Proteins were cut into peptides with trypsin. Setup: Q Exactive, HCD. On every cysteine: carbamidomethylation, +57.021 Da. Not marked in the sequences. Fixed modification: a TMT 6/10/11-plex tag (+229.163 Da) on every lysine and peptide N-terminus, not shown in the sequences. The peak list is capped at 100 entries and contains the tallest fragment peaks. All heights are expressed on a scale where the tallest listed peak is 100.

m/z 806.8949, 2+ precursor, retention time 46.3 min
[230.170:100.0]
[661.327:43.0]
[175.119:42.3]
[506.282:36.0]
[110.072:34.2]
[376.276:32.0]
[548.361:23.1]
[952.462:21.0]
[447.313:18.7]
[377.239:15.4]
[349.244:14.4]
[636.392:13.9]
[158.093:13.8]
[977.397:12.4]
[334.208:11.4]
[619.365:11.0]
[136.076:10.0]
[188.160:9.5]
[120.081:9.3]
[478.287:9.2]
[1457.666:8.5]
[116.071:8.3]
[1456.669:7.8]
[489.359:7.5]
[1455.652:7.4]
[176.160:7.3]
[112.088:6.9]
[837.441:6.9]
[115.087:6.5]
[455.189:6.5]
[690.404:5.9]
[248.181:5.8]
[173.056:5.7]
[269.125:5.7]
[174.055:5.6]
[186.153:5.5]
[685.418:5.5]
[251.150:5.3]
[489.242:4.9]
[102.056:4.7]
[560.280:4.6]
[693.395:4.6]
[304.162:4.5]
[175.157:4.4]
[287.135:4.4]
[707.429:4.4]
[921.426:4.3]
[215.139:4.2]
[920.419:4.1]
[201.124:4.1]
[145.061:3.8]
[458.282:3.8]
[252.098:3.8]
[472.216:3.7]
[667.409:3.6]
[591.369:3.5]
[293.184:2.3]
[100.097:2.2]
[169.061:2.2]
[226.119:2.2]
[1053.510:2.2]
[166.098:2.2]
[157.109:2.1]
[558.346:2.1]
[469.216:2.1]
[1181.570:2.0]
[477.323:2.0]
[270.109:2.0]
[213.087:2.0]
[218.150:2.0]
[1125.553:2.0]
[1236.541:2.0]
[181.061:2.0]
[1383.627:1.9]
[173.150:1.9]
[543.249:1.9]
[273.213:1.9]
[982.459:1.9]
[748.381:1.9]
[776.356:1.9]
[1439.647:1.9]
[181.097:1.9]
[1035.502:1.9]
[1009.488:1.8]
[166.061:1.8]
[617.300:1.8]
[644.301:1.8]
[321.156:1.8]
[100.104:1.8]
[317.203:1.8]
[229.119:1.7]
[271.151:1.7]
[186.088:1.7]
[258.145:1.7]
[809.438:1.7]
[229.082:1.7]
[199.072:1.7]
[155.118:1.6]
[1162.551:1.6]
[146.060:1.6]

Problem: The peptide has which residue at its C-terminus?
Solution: Arginine, written R.

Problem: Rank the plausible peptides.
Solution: FEIW[Dioxidation]DTAGQER
Confidence: 90%

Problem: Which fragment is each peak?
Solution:
175.119  y1
304.162  y2
489.242  y4
560.280  y5
661.327  y6
776.356  y7
1236.541  y10
377.239  b1
506.282  b2
619.365  b3
837.441  b4
952.462  b5
1053.510  b6
1181.570  b8
157.109  y1-H2O
158.093  y1-NH3
287.135  y2-NH3
472.216  y4-NH3
543.249  y5-NH3
644.301  y6-NH3
977.397  y8-NH3
1035.502  b6-H2O
349.244  a1
478.287  a2
591.369  a3
809.438  a4
102.056  imm(E)
112.088  imm(R-NH3)
120.081  imm(F)
230.170  whole tag

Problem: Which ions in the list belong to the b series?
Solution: b1, b2, b3, b4, b5, b6 and b8.

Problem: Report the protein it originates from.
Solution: Ras-related protein Rab-5A (Rab5a, Q9CQD1), residues 71 to 81 (shared; other genes: 2).

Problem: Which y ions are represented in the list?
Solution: y1, y2, y4, y5, y6, y7 and y10.

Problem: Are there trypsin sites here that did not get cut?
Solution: Zero.